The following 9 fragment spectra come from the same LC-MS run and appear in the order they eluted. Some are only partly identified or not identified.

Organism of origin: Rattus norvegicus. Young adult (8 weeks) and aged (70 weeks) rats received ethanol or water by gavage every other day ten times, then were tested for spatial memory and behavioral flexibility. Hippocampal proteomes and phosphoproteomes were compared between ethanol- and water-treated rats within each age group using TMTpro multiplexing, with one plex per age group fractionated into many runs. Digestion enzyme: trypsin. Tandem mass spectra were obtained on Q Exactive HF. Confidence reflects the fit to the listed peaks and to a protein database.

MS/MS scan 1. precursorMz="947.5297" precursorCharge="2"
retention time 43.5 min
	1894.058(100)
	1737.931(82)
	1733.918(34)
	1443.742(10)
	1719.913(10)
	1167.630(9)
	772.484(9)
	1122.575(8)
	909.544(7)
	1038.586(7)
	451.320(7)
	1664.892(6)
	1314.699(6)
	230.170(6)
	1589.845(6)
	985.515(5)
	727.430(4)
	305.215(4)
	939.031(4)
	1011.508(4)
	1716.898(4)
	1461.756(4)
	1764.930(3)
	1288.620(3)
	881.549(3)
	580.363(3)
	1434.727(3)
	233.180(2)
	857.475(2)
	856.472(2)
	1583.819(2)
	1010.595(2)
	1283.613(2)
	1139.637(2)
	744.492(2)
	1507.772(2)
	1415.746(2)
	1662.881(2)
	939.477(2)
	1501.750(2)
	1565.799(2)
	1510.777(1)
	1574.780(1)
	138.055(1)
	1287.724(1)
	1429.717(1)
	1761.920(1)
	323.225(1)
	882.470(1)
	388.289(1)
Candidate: no confident match

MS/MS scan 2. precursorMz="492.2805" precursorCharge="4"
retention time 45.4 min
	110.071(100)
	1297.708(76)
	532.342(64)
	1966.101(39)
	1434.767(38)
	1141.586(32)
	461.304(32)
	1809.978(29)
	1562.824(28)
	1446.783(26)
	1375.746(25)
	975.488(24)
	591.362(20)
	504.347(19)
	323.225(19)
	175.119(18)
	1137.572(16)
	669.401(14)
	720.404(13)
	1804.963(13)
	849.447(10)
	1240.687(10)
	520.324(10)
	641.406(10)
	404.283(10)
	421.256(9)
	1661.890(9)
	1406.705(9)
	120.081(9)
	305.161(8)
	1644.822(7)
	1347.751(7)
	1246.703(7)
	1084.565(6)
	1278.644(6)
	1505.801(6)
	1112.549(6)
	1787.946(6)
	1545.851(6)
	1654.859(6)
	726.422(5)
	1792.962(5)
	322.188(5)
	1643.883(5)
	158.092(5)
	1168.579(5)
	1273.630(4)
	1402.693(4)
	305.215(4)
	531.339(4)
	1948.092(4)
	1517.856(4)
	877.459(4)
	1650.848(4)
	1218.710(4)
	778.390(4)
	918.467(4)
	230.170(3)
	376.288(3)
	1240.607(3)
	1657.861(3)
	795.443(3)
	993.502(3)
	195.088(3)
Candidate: unassigned

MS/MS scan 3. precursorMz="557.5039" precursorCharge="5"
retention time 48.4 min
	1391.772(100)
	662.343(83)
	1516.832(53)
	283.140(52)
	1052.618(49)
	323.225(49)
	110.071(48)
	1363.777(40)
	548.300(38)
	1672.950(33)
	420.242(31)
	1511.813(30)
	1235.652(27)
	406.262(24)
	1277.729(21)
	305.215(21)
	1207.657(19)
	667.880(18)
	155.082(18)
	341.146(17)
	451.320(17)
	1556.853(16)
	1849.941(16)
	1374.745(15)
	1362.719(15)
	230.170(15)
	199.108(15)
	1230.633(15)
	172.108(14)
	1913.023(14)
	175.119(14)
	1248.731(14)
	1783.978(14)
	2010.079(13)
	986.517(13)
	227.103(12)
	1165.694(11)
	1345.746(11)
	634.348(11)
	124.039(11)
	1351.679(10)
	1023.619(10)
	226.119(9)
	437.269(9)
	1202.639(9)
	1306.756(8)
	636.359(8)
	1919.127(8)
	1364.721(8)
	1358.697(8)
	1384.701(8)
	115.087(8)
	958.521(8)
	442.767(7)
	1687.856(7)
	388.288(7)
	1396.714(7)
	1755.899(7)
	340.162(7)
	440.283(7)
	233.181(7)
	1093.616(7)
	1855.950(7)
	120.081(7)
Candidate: none found

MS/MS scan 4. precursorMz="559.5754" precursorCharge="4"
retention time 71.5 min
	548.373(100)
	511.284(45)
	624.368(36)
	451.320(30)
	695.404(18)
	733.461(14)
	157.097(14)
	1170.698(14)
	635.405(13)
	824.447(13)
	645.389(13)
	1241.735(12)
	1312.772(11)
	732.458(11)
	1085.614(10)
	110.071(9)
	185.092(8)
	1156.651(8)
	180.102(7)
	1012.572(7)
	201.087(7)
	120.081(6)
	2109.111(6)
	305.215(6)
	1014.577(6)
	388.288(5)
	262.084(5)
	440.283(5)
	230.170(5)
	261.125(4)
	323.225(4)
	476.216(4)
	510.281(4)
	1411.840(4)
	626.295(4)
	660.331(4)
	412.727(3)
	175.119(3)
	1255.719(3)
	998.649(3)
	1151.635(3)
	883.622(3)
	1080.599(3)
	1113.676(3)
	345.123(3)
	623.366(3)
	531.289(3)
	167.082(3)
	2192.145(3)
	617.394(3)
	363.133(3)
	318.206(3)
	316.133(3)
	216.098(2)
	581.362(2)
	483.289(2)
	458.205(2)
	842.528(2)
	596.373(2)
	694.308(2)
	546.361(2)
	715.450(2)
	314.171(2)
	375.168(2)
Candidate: unidentified

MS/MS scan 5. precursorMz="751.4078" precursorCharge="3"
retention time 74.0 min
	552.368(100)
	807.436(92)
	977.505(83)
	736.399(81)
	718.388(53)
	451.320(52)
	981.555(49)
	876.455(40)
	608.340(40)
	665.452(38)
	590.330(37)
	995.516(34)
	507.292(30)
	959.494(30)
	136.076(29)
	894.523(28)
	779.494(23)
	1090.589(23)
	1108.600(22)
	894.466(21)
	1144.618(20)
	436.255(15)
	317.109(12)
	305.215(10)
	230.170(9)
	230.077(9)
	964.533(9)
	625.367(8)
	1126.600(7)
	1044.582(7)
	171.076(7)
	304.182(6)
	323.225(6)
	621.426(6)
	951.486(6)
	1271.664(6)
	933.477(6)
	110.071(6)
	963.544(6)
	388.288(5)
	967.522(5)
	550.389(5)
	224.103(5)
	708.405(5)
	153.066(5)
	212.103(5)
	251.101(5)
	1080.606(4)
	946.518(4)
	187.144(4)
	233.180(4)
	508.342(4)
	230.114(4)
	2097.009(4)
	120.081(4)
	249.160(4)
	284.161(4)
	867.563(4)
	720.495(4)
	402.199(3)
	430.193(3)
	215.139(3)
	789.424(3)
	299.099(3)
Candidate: unknown

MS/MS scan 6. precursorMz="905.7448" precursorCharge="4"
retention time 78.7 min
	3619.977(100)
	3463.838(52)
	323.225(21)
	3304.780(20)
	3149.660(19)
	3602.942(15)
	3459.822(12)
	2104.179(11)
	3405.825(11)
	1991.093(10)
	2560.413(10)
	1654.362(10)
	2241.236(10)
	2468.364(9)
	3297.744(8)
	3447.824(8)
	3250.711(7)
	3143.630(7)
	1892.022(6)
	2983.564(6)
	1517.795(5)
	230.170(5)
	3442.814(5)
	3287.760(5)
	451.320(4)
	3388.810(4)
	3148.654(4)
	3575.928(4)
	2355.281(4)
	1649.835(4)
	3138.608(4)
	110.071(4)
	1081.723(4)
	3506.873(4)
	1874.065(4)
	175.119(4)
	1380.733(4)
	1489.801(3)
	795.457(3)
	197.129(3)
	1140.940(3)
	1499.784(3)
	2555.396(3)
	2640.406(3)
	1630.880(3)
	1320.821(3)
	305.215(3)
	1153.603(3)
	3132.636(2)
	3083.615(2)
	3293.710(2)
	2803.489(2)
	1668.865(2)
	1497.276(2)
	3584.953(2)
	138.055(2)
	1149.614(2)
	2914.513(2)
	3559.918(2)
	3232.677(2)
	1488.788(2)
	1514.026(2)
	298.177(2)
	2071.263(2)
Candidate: no peptide assigned

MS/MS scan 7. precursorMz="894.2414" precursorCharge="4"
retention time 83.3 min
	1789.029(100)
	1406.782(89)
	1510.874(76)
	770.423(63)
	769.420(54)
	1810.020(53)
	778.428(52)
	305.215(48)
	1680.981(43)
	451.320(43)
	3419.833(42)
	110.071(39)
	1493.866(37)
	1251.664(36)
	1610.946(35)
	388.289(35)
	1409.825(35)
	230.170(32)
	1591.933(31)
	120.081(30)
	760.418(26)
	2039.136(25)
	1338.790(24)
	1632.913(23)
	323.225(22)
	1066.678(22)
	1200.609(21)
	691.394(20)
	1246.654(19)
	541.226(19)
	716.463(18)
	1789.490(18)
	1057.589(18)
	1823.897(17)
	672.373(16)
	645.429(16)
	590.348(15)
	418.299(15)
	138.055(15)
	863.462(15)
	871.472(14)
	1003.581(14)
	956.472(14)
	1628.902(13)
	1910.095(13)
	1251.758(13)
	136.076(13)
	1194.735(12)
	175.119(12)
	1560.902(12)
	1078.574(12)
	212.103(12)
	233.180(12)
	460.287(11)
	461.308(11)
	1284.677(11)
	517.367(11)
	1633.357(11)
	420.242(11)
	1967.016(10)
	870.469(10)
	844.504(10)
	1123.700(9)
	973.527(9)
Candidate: unassigned

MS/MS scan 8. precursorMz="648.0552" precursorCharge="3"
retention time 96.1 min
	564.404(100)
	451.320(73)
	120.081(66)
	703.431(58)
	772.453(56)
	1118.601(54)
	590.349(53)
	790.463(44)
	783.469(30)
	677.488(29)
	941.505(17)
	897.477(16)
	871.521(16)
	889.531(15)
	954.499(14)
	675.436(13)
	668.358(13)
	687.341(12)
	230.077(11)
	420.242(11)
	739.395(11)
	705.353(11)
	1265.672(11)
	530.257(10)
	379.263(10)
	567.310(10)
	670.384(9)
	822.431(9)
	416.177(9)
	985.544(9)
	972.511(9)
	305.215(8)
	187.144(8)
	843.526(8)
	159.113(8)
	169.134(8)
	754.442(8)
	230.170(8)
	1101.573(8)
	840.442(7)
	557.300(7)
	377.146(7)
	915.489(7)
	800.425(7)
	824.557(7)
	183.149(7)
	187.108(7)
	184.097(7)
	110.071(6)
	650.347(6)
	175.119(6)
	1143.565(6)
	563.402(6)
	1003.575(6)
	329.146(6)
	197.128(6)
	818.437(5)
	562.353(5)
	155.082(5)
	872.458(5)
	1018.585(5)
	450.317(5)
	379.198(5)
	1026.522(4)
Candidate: no confident match

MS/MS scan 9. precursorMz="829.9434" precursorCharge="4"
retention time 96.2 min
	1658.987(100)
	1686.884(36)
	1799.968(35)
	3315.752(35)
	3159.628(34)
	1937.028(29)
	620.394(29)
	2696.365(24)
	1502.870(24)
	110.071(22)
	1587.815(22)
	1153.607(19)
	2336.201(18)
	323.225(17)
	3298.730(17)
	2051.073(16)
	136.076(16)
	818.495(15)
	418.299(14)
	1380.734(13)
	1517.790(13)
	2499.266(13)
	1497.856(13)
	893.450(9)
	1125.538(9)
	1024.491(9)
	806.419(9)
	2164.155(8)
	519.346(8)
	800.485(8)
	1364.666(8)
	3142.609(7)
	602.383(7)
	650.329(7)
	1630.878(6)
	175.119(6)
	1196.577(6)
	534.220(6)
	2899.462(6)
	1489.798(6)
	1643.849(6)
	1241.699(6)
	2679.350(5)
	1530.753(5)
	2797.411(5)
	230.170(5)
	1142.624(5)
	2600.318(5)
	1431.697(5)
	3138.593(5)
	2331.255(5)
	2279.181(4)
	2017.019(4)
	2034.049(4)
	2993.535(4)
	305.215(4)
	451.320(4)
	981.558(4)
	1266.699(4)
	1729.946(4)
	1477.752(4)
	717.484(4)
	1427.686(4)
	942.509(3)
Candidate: no reliable match